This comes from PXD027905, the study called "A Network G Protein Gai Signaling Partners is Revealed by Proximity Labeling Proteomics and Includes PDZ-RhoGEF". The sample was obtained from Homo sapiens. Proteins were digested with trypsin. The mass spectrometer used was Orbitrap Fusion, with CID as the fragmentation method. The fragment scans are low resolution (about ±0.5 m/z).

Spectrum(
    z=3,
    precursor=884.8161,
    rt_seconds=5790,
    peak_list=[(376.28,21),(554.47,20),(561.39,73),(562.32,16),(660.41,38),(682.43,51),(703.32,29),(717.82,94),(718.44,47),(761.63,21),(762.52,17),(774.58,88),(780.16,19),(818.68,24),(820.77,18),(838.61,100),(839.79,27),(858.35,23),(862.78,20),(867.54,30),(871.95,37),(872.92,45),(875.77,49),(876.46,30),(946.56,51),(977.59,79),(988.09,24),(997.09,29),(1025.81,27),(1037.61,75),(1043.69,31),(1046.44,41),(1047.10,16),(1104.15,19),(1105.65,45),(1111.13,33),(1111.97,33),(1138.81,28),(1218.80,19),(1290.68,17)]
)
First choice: (+229.16)-LELHQQEQQALQTDTVNAK(+229.16) 99%
Chemical formula: C108[13C]8H192N30[15N]2O38 | Precursor error: -0.7 ppm | Share of listed intensity explained: 63% | Backbone bonds with an ion: 10 of 18 | From protein: Transmembrane and coiled-coil domain protein 3 (TMCC3, Q9ULS5) | Position in protein: 390-408 | Measured neutral mass: 2651.426 Da
Ion assignments: {"b12++": 838.61, "b10++": 717.82, "b11++": 774.58, "y7": 977.59, "b16-H2O++": 1037.61, "y3": 561.39, "b9++": 682.43, "b14++": 946.56, "y8": 1105.65, "b16++": 1046.44, "y4": 660.41, "y6": 876.46, "b15++": 997.09, "y16-H2O++": 1025.81, "b15-H2O++": 988.09, "y5": 761.63, "y1": 376.28, "b7++": 554.47, "y9": 1218.80, "y3 isotope": 562.32}